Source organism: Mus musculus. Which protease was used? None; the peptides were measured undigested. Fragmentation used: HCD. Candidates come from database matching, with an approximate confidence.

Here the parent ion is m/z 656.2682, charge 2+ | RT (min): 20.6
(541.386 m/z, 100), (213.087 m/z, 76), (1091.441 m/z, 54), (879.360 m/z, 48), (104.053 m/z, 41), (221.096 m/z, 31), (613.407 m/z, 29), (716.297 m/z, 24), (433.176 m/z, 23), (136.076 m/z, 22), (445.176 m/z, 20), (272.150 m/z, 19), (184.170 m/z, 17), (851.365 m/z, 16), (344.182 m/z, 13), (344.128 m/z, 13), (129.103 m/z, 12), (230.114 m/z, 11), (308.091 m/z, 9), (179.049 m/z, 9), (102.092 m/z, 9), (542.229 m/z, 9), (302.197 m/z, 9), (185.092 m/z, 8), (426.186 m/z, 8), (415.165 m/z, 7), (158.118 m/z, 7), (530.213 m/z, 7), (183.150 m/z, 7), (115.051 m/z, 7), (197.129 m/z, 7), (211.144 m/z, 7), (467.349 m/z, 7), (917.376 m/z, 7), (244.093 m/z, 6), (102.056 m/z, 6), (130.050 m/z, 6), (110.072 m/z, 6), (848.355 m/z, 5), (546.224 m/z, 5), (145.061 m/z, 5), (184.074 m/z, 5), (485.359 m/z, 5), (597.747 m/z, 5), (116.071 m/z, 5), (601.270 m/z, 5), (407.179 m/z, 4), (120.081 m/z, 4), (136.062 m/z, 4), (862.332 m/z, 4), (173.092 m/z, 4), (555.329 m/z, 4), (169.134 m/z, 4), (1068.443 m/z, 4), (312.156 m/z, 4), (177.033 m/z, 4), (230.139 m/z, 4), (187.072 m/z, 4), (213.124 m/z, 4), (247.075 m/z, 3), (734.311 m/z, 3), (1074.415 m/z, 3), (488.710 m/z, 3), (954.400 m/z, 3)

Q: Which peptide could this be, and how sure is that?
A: {"GGENSRDYPDMA": "99%"}

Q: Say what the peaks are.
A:
102.06	immonium E
104.05	immonium M
115.05	b2
136.08	immonium Y
221.10	y2
244.09	b3
344.13	internal PDM
415.17	y4-18
433.18	y4
488.71	b9^2+
546.22	b10^2+
601.27	b6
716.30	b7
851.37	a8
862.33	b8-17
879.36	b8
954.40	y8
1068.44	y9
1074.42	b10-17
1091.44	b10

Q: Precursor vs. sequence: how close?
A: Error in ppm: +1.6 (calculated m/z 656.2671).

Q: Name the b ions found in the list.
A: b2, b3, b6, b7, b8, b9 and b10.

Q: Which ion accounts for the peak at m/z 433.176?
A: That peak, m/z 433.176, is y4: the last 4 residues (PDMA), charge 1+.

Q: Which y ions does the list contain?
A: y2, y4, y8 and y9.